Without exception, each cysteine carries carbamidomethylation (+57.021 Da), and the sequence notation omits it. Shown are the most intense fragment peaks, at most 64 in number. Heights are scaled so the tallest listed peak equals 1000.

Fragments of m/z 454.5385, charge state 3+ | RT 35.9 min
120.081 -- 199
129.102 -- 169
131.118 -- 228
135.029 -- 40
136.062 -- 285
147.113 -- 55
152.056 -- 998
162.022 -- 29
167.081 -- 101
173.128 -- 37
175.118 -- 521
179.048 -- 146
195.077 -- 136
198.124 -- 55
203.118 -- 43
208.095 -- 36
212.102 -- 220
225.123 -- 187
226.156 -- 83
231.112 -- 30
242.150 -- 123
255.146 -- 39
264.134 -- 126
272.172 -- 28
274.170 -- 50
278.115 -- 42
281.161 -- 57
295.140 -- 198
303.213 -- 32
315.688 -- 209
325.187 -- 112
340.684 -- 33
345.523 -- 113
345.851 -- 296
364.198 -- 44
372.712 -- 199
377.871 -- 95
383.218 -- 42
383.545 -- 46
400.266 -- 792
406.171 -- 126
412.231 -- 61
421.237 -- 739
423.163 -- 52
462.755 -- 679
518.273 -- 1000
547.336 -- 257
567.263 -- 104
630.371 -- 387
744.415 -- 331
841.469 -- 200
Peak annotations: 175.118 = y1, 303.213 = y2, 400.266 = y3, 547.336 = y4, 274.170 = y4++, 242.150 = b2, 423.163 = b3, 630.371 = y5-H3PO4, 315.688 = y5-H3PO4++, 744.415 = y6-H3PO4, 372.712 = y6-H3PO4++, 841.469 = y7-H3PO4, 421.237 = y7-H3PO4++, 225.123 = b2-NH3, 325.187 = b3-H3PO4, 212.102 = internal PN, 226.156 = internal PK, 120.081 = immonium F
First choice: LQT[Phospho]PNT[Phospho]FPKR
Match probability: 0.99
Chemical formula: C54H90N16O21P2
Calculated mass: 1360.5942 Da
Matched intensity: 46%
Backbone bonds with an ion: 6 of 9
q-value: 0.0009
Protein match: Nucleolar and coiled-body phosphoprotein 1 (NOLC1, Q14978)
Protein's organism: Homo sapiens
Measured neutral mass: 1360.594 Da

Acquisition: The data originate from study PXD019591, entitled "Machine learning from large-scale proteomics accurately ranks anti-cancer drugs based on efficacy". The sample originates from Homo sapiens. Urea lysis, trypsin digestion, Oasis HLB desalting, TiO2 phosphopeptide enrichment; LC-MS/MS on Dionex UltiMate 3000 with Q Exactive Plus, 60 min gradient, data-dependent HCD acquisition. The sample: material: cancer cell line. The proteins had been digested by trypsin. Acquisition instrument: Q Exactive Plus.